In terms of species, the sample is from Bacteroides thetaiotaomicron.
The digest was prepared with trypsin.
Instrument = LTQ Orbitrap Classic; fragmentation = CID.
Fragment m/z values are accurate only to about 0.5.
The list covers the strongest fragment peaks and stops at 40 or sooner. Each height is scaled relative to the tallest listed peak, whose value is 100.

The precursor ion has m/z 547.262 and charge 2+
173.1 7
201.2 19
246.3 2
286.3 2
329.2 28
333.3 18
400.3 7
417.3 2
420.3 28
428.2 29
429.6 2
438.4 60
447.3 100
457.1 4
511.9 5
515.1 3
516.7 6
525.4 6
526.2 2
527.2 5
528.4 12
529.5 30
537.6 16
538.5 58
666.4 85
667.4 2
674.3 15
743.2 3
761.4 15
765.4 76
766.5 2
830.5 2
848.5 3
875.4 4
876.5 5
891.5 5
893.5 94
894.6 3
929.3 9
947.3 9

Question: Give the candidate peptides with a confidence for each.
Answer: AEQVDMSSVK [very strong]

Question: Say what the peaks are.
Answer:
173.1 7 a2
201.2 19 b2
246.3 2 y2
286.3 2 ?
329.2 28 b3
333.3 18 y3
400.3 7 a4
417.3 2 ?
420.3 28 y4
428.2 29 b4
429.6 2 ?
438.4 60 y8-H2O++
447.3 100 y8++
457.1 4 ?
511.9 5 y9++
515.1 3 ?
516.7 6 ?
525.4 6 b5-H2O
526.2 2 ?
527.2 5 ?
528.4 12 ?
529.5 30 ?
537.6 16 ?
538.5 58 prec-H2O++
666.4 85 y6
667.4 2 y6 iso1
674.3 15 b6
743.2 3 ?
761.4 15 b7
765.4 76 y7
766.5 2 y7 iso1
830.5 2 b8-H2O
848.5 3 b8
875.4 4 y8-H2O
876.5 5 y8-NH3
891.5 5 ?
893.5 94 y8
894.6 3 y8 iso1
929.3 9 b9-H2O
947.3 9 ?

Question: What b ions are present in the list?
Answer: b2, b3, b4, b6, b7 and b8.

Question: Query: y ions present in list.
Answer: y2, y3, y4, y6, y7, y8 and y9.